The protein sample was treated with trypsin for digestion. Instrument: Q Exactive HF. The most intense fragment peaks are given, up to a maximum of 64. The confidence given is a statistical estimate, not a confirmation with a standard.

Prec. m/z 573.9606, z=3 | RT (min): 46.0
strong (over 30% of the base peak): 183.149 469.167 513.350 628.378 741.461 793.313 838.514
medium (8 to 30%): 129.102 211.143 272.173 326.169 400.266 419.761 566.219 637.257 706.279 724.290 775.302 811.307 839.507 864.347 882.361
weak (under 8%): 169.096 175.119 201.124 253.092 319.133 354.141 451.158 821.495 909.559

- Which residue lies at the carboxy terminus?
  Arginine [R].

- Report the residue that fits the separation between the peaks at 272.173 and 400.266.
  A residue mass of 128.095, that of lysine (K), matches the observed gap of 128.093.

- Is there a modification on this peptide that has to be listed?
  Yes - acetylation on the N-terminus.

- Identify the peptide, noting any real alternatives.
  (+42.01)-SSHDPASSAPIDIKPR
Certainty: very high

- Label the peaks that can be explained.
  169.096 -> int. PA | 175.119 -> y1 | 183.149 -> int. PI-CO | 211.143 -> int. PI | 253.092 -> int. HD | 272.173 -> y2 | 319.133 -> b6^2 | 326.169 -> int. PID | 354.141 -> b3 | 400.266 -> y3 | 419.761 -> y7^2 | 451.158 -> b4-H2O | 469.167 -> b4 | 513.350 -> y4 | 566.219 -> b5 | 628.378 -> y5 | 637.257 -> b6 | 706.279 -> b7-H2O | 724.290 -> b7 | 741.461 -> y6 | 793.313 -> b8-H2O | 821.495 -> y7-NH3 | 838.514 -> y7 | 864.347 -> b9-H2O | 882.361 -> b9 | 909.559 -> y8